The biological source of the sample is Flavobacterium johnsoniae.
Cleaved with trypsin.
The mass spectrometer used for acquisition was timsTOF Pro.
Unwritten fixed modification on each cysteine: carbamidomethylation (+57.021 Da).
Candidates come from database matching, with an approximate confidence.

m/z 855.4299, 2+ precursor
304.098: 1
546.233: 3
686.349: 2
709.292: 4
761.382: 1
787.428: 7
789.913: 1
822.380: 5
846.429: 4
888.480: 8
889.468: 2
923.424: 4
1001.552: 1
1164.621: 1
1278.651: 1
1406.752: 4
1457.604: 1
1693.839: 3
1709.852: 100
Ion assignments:
mz,ion
1709.85,parent
888.48,y8
787.43,y7
822.38,b7
1406.75,y12
709.29,b6
846.43,parent-H2O 2+
923.42,b8
546.23,b5
1001.55,y9
1278.65,y11
789.91,y14 2+
304.10,b3
1164.62,y10
Rank 1: MGDKNYITPTNNTIK (confidence 99%)
Mods: none
Formula: C73H120N20O25S
Theoretical neutral mass: 1708.8454 Da
Share of listed intensity explained: 94%
Measured neutral mass: 1708.845 Da